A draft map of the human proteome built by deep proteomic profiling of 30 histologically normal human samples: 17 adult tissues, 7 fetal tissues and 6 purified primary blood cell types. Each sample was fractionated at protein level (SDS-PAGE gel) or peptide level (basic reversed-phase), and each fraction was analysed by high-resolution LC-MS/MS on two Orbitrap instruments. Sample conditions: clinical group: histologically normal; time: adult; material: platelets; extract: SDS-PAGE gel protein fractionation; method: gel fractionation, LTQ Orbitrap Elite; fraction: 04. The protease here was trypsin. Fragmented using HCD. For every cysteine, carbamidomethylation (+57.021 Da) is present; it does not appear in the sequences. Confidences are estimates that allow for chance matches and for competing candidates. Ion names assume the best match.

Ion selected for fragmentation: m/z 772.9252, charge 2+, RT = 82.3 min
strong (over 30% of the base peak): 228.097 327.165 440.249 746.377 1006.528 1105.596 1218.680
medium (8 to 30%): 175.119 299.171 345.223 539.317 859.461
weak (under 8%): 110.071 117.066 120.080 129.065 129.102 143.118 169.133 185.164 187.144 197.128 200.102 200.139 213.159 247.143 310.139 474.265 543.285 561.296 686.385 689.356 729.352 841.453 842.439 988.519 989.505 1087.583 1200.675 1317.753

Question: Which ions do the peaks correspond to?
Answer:
mz,ion
175.119,y(1) +R
345.223,y(3) +GL
474.265,y(4) +E
561.296,y(5) +S
689.356,y(6) +Q
746.377,y(7) +G
859.461,y(8) +L
1006.528,y(9) +F
1105.596,y(10) +V
1218.680,y(11) +L
1317.753,y(12) +V
228.097,b(2) +(ac)-GQ
327.165,b(3) +V
440.249,b(4) +L
539.317,b(5) +V
686.385,b(6) +F
543.285,y(5)-H2O
729.352,y(7)-NH3
841.453,y(8)-H2O
842.439,y(8)-NH3
988.519,y(9)-H2O
989.505,y(9)-NH3
1087.583,y(10)-H2O
1200.675,y(11)-H2O
310.139,b(3)-NH3
200.102,a(2)
299.171,a(3)
185.164,internal-VL-CO
213.159,internal-VL
247.143,internal-VF
120.080,imm(F)

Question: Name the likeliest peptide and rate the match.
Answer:
  (ac)-GQVLVFLGQSEGLR, 99%

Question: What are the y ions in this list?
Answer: y1, y3, y4, y5, y6, y7, y8, y9, y10, y11 and y12.

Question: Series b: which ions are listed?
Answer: b2, b3, b4, b5 and b6.